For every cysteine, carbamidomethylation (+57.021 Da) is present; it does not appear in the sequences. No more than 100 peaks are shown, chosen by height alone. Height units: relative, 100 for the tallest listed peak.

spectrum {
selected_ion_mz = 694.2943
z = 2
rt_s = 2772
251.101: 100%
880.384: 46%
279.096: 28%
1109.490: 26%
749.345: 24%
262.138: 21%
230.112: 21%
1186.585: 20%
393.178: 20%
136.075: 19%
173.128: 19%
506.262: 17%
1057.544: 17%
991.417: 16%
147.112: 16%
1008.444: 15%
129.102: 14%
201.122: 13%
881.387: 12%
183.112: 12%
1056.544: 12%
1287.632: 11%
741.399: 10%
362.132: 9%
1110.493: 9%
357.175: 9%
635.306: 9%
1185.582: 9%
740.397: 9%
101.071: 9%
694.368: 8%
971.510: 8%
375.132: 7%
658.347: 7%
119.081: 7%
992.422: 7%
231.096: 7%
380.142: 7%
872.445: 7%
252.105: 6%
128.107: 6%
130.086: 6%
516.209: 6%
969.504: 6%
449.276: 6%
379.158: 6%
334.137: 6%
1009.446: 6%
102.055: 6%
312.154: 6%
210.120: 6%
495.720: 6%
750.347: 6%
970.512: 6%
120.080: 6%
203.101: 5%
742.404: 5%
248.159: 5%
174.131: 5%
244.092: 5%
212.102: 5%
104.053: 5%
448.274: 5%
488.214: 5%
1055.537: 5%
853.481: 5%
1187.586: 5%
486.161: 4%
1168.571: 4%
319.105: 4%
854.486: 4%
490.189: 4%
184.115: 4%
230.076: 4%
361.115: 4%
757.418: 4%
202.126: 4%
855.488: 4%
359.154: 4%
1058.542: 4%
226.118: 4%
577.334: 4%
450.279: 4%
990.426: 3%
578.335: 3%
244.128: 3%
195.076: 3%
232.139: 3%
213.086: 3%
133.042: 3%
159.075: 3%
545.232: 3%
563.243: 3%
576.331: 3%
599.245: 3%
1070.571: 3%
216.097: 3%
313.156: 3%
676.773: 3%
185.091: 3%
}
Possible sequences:
- DYTQMNELMDK (very strong)
Calculated monoisotopic mass: 1386.5796 Da
Bonds covered: 9 of 10
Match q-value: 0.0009
Protein match: Glutathione peroxidase (LOC116294569, A0A6P8HZM0)
Stretches of unproven order: D1-Y2
What each peak is:
147.112  y1
262.138  y2
393.178  y3
506.262  y4
635.306  y5
749.345  y6
880.384  y7
1008.444  y8
1109.490  y9
279.096  b2
380.142  b3
129.102  y1-H2O
130.086  y1-NH3
244.128  y2-H2O
990.426  y8-H2O
991.417  y8-NH3
495.720  y8-H2O++
362.132  b3-H2O
490.189  b4-H2O
251.101  a2
212.102  internal TQ-H2O
216.097  internal NE-CO
230.112  internal TQ
244.092  internal NE
357.175  internal NEL
375.132  internal MNE
488.214  internal MNEL
101.071  Q immonium
102.055  E immonium
104.053  M immonium
136.075  Y immonium
252.105  a2 isotope
750.347  y6 isotope
881.387  y7 isotope
992.422  y8-NH3 isotope
1009.446  y8 isotope
1110.493  y9 isotope

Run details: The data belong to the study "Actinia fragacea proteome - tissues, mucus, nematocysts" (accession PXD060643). Species sampled: Actinia fragacea. Proteolytic enzyme: trypsin. MS2 spectra: HCD, acquired on Q Exactive HF.